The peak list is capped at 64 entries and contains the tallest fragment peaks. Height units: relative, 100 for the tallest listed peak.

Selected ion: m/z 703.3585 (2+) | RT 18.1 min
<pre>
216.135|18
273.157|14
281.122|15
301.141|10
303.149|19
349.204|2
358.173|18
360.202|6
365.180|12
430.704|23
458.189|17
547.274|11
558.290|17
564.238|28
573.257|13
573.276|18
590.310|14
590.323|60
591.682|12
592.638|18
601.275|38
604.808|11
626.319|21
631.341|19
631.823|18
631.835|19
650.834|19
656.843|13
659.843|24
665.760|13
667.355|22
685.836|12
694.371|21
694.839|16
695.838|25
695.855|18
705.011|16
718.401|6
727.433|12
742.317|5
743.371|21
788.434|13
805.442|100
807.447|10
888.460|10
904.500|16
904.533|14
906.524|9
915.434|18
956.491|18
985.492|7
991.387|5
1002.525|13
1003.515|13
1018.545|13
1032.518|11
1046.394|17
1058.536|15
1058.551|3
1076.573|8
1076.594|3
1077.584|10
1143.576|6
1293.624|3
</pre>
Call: SGWGNVSKPSGTTK
Assignment confidence: confident, 99%
Could also be: n/a
Chemical formula: C60H96N18O21 | Monoisotopic mass: 1404.6997 Da | Precursor mass error: +1.9 ppm | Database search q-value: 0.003 | From protein: GRB10-interacting GYF protein 2 (GIGYF2, Q6Y7W6) | Location: 987-1000 | Species: Homo sapiens | Measured neutral mass: 1404.702 Da | Specificity: one end was not made by the enzyme | Residues whose order the peaks leave open: W3-G4, P9-G11, T12-K14
Annotation: 303.149 [a3] | 349.204 [y3] | 573.276 [y6-NH3] | 590.310 [y6] | 601.275 [b6] | 631.341 [y12^2] | 650.834 [y13-H2O^2] | 659.843 [y13^2] | 694.839 [p-NH3^2] | 718.401 [y7] | 805.442 [y8] | 904.500 [y9] | 1018.545 [y10] | 1058.551 [y11-NH3]

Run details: Species of origin: Homo sapiens. Recorded for this sample: material: cerebral cortex; clinical group: chronic traumatic encephalopathy; extract: sarkosyl-insoluble fraction. Enzyme: trypsin. The instrument in this experiment was timsTOF Pro.